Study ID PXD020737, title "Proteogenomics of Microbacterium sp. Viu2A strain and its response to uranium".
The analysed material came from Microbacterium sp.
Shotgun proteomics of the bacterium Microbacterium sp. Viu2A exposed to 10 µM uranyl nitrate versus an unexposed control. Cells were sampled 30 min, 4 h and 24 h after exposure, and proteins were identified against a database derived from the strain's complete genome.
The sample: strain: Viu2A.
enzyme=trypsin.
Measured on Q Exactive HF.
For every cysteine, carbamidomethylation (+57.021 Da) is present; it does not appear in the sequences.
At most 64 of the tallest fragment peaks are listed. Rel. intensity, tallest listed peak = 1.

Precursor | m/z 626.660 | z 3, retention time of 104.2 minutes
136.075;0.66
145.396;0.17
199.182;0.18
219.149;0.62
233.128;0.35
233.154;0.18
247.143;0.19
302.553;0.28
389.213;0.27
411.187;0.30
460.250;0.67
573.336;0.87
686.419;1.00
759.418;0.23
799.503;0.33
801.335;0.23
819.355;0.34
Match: QEAVFEDPYILIANQK
Est. probability: 90%
Mods: none | Formula: C86H132N20O27 | Theoretical neutral mass: 1876.9571 Da | Explained intensity: 80% | Cleavages seen: 6 of 15
Annotated peaks: Imm-Y at 136.075, internal VF-CO at 219.149, internal VF at 247.143, y3+ at 389.213, b4-NH3+ at 411.187, y4+ at 460.250, y5+ at 573.336, y6+ at 686.419, y7+ at 799.503, b7-H2O+ at 801.335, b7+ at 819.355